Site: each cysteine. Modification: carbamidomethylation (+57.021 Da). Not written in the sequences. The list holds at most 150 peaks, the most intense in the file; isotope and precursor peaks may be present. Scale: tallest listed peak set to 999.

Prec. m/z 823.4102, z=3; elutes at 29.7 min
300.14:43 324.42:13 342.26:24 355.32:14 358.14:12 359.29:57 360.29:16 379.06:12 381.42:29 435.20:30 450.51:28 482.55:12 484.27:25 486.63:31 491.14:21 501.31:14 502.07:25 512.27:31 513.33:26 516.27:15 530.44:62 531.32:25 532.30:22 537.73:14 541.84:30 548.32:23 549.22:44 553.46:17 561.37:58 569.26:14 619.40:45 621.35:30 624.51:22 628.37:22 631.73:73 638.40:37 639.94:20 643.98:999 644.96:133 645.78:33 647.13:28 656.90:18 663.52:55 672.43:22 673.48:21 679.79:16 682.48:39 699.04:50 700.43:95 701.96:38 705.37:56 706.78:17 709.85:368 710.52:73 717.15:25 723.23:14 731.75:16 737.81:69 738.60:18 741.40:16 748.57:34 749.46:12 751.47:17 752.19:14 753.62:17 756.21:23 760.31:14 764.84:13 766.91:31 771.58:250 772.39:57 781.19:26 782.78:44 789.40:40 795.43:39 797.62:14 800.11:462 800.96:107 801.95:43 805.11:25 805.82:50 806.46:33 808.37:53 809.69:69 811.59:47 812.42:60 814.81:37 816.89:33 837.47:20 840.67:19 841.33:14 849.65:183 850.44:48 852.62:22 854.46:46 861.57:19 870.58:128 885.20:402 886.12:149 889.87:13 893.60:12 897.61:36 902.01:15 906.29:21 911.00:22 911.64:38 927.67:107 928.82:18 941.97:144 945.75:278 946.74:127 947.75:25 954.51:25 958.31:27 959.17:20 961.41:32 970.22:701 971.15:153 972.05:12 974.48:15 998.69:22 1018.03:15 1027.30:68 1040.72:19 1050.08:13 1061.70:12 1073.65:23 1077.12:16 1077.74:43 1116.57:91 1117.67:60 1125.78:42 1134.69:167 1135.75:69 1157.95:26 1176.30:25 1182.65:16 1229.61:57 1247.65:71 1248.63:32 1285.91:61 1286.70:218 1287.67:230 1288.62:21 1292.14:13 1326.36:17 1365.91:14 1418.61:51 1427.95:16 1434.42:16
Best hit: VTDTLGLAVGDTTEDGKFSVDATR
Confidence in the match: 90%
Modified residues: none
Monoisotopic mass: 2467.2078 Da
Share of listed intensity explained: 32%
Backbone bonds with an ion: 8 of 23
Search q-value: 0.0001
Precursor neutral mass: 2467.209 Da
Stretches of unproven order: V1-T2, D3-L5, G6-L7, D11-K17, F18-S19, V20-R24
Marked peaks: 530.44 [b(5)]; 531.32 [b(5) iso1]; 561.37 [y(5)]; 682.48 [b(7)-H2O]; 700.43 [b(7)]; 771.58 [b(8) or y(14) 2+]; 795.43 [y(7)]; 800.11 [y(15) 2+]; 849.65 [y(16) 2+]; 852.62 [b(9)-H2O]; 870.58 [b(9)]; 885.20 [y(17) 2+]; 927.67 [b(10)]; 928.82 [b(10) iso1]; 945.75 [b(19)-H2O 2+]; 970.22 [y(19) 2+]; 1134.69 [y(22) 2+]

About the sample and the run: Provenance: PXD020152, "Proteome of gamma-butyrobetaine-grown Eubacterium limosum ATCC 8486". The sample comes from Eubacterium limosum. The digestion used trypsin. MS used: Orbitrap Fusion. Fragment m/z values are accurate only to about 0.5.